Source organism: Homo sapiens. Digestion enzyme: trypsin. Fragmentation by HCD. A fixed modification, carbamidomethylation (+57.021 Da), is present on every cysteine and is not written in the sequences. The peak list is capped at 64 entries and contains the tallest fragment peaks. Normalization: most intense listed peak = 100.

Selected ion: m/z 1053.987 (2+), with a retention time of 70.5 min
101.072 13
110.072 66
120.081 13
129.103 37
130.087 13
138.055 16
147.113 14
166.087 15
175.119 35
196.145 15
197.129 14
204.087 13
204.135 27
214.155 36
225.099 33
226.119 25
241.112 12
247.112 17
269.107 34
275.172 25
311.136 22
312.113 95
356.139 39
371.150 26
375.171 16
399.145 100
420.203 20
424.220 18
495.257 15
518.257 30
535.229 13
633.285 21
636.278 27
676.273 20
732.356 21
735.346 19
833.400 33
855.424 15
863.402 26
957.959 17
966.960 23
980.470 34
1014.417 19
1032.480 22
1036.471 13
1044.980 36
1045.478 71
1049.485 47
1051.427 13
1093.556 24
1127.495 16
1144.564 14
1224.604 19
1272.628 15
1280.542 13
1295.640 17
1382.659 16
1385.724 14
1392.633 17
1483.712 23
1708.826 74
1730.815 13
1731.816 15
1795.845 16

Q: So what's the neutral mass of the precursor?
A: Taking the proton mass 1.00728 off the m/z and then multiplying by 2 gives 2105.959 Da.

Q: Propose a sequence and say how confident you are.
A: (+43.01)-MHSPQTSAMLFTVDNEAGK - 99%

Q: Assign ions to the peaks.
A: imm(Q) at 101.07, imm(H) at 110.07, imm(F) at 120.08, y1-H2O at 129.10, y1-NH3 at 130.09, y1 at 147.11, y2 at 204.14, internal-HS at 225.10, internal-PQ at 226.12, y3 at 275.17, b2 at 312.11, a3 at 371.15, b3 at 399.15, y5 at 518.26, y6 at 633.29, y7 at 732.36, y8 at 833.40, y18-H2O++ at 957.96, y18++ at 966.96, y9 at 980.47, b9 at 1014.42, p-H2O++ at 1044.98, p-NH3++ at 1045.48, y10 at 1093.56, b10 at 1127.50, y11 at 1224.60, y12 at 1295.64, y13 at 1382.66, y14 at 1483.71, y16 at 1708.83, y17 at 1795.85

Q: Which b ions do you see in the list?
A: b2, b3, b9 and b10.

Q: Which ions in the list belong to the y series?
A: y1, y2, y3, y5, y6, y7, y8, y9, y10, y11, y12, y13, y14, y16, y17 and y18.

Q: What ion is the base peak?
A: It is b3 at m/z 399.145: the first 3 residues (MHS), charge 1+.